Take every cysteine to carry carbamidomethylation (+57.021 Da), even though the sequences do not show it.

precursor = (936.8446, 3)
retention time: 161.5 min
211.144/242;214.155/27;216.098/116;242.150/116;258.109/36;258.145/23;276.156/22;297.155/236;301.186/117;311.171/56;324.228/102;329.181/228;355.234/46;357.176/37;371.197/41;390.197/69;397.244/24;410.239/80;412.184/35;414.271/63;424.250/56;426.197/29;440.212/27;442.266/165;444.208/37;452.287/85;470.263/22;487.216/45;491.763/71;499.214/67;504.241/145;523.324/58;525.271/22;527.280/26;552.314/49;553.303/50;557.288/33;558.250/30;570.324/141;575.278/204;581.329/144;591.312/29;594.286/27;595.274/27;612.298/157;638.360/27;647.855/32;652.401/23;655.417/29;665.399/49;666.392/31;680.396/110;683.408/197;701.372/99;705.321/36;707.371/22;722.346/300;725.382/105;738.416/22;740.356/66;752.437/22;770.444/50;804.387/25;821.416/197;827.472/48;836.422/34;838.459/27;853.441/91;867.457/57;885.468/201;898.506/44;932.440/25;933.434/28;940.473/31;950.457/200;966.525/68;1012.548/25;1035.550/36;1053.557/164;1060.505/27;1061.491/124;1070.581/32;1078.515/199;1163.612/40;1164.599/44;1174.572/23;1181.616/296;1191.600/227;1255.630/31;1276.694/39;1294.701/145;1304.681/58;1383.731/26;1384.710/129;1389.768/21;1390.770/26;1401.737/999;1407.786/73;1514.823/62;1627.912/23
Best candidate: SAGLIQISDPAQLLPIIQEVFANNEK
Confidence: 0.99
Elemental formula: C126H206N32O40 | Monoisotopic mass: 2807.5069 Da | Mass error: +1.8 ppm | Explained intensity: 84% | Observed mass: 2807.512 Da
Interpreted peaks:
276.156 y2
390.197 y3
504.241 y4
575.278 y5
722.346 y6
821.416 y7
950.457 y8
1078.515 y9
1191.600 y10
1304.681 y11
1401.737 y12
701.372 y12++
1514.823 y13
1627.912 y14
216.098 b3
329.181 b4
442.266 b5
570.324 b6
683.408 b7
770.444 b8
885.468 b9
1053.557 b11
1181.616 b12
1294.701 b13
1407.786 b14
258.145 y2-H2O
487.216 y4-NH3
558.250 y5-NH3
705.321 y6-NH3
804.387 y7-NH3
932.440 y8-H2O
933.434 y8-NH3
1060.505 y9-H2O
1061.491 y9-NH3
1174.572 y10-NH3
1383.731 y12-H2O
1384.710 y12-NH3
311.171 b4-H2O
552.314 b6-H2O
553.303 b6-NH3
665.399 b7-H2O
752.437 b8-H2O
867.457 b9-H2O
1035.550 b11-H2O
1163.612 b12-H2O
1164.599 b12-NH3
1276.694 b13-H2O
1389.768 b14-H2O
301.186 a4
414.271 a5
655.417 a7
211.144 LP internal
214.155 IQ-CO internal
242.150 IQ internal
258.109 QE internal
297.155 PAQ internal
324.228 LLP internal
355.234 LIQ internal
357.176 QEV internal
410.239 PAQL internal
412.184 DPAQ internal
444.208 QISD internal
452.287 QLLP internal
470.263 IQEV internal
523.324 PAQLL internal
581.329 PIIQE internal
680.396 PIIQEV internal
1390.770 b14-H2O iso1

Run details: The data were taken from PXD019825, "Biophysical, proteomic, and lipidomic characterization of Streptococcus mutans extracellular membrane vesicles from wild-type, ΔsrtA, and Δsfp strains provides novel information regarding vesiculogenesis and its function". Material from Streptococcus mutans serotype C was analysed. Sample conditions: material: cytoplasmic membrane; medium: Terleckyj defined medium; genotype: wild type. Digestion of the proteins employed trypsin. For these measurements the instrument was Q Exactive HF.